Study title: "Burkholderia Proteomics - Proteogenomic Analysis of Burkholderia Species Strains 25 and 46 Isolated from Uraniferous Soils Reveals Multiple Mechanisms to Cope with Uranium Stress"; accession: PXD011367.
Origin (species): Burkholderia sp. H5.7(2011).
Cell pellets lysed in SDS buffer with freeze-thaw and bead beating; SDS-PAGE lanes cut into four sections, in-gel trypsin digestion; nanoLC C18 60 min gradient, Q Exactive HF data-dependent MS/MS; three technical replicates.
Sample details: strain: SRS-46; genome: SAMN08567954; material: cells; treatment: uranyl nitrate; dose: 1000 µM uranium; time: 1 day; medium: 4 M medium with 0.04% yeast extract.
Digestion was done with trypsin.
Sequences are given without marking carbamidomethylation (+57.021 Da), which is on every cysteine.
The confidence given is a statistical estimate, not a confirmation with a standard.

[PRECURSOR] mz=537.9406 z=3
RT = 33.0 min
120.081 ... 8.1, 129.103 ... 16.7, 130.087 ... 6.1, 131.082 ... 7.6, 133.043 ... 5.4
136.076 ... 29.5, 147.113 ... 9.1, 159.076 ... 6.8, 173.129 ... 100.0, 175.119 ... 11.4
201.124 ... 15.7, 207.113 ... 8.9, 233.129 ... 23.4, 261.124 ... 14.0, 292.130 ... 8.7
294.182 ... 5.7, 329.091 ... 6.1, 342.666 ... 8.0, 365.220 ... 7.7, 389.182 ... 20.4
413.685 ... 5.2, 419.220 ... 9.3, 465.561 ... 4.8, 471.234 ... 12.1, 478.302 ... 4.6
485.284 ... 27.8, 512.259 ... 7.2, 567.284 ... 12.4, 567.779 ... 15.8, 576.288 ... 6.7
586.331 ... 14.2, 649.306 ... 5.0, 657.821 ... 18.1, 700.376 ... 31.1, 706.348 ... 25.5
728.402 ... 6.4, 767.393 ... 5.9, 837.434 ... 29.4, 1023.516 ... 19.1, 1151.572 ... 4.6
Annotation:
175.119,y1
485.284,y4
586.331,y5
700.376,y6
837.434,y7
419.220,y7++
1023.516,y8
512.259,y8++
1151.572,y9
576.288,y9++
657.821,y10++
706.348,y11++
471.234,y11+++
201.124,b2
567.284,y9-H2O++
567.779,y9-NH3++
649.306,y10-NH3++
173.129,a2
233.129,PY-CO internal
261.124,PY internal
292.130,YQ internal
389.182,PYQ internal
136.076,immonium Y
Sequences that fit:
- SLPYQWHNTPNVR | 0.99
Mods: none; Molecular formula: C73H106N22O20; Cleavages seen: 9 of 12; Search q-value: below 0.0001